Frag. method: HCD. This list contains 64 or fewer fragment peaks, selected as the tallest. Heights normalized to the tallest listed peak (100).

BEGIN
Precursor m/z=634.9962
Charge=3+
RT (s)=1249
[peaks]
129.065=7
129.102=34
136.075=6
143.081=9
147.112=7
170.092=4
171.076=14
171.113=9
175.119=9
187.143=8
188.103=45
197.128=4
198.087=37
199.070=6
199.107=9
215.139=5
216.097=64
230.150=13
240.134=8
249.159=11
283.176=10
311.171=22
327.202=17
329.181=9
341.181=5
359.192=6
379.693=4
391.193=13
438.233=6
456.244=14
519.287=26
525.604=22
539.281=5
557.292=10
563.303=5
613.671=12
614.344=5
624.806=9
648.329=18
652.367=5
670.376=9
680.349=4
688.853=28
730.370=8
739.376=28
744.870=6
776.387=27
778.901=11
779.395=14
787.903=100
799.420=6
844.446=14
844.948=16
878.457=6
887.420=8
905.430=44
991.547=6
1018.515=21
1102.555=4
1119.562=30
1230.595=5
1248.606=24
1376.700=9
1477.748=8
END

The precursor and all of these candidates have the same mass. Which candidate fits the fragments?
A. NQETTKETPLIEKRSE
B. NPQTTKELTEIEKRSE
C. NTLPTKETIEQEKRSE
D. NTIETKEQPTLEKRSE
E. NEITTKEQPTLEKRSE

Pick C, NTLPTKETIEQEKRSE.

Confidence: 99%
Fragment matches:
PT-CO internal 171.113
TL-CO internal 187.143
a2 188.103
TL-H2O internal 197.128
b2-H2O 198.087
b2-NH3 199.070
PT internal 199.107
TL internal 215.139
b2 216.097
TK internal 230.150
b3-H2O 311.171
PTK internal 327.202
b3 329.181
TKE-H2O internal 341.181
TKE internal 359.192
y6-H2O²⁺ 379.693
y3 391.193
PTKE internal 456.244
y4 519.287
y13³⁺ 525.604
PTKET internal 557.292
y14³⁺ 563.303
y10²⁺ 624.806
y5 648.329
PTKETI internal 670.376
y11²⁺ 688.853
y12-H2O²⁺ 730.370
y12²⁺ 739.376
y6 776.387
y13-H2O²⁺ 778.901
y13-NH3²⁺ 779.395
y13²⁺ 787.903
y14²⁺ 844.446
y14²⁺ 13C 844.948
b15²⁺ 878.457
y7-H2O 887.420
y7 905.430
y8 1018.515
y9 1119.562
y10-H2O 1230.595
y10 1248.606
y11 1376.700
y12 1477.748